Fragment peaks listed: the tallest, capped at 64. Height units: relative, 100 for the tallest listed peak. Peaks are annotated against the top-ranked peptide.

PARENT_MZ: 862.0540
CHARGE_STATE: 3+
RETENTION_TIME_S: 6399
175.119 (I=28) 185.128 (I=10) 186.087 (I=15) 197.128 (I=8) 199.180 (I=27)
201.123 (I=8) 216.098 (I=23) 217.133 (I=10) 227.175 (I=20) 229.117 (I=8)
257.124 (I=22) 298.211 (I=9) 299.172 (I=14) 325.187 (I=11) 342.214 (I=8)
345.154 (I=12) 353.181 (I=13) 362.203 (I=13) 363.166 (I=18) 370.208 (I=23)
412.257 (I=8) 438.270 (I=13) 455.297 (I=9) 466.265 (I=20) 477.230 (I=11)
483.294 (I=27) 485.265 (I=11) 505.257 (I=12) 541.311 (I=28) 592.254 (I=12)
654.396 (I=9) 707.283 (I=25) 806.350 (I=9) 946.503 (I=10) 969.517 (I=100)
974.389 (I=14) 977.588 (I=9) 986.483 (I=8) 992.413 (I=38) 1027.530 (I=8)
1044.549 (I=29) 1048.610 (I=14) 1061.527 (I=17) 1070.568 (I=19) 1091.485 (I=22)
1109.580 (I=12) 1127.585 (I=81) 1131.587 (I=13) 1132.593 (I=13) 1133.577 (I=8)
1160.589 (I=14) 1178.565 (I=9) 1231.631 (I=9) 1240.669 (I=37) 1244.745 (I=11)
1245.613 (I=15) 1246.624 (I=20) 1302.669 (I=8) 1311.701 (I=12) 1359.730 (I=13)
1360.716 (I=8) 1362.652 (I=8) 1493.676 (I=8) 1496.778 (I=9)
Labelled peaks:
  362.203 y3 +SQK
  477.230 y4 +D
  592.254 y5 +D
  707.283 y6 +D
  806.350 y7 +V
  992.413 y9 +EG
  1091.485 y10 +V
  986.483 b9
  1493.676 b14
Top candidate: VKVNDGPFEGFDGMVEGVDDDSQK [strong, 90%]
PTMs: none
Monoisotopic mass: 2583.1435 Da
Explained intensity: 13%
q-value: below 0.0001
Protein: Transcription termination/antitermination protein NusG (nusG, Q5LMP7)
Organism: Ruegeria pomeroyi
Order not shown by the fragments: V1-E9, G10-M14, E16-G17, S22-K24
Probable second peptide in the scan: NTFLNSPTLLDAQMR, 2+, precursor 860.94. Ions: y1 175.119, b2 216.098, b3 363.166, y4 505.257, y9 1044.549, y10 1131.587

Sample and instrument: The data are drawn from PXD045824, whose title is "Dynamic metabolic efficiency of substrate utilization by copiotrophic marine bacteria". The study covers Alteromonas macleodii and Ruegeria pomeroyi DSS-3. Recorded for this sample: strain: DSS-3; material: cells; medium: acetate. Proteins were cut into peptides with trypsin. What were the spectra measured on? Orbitrap Fusion.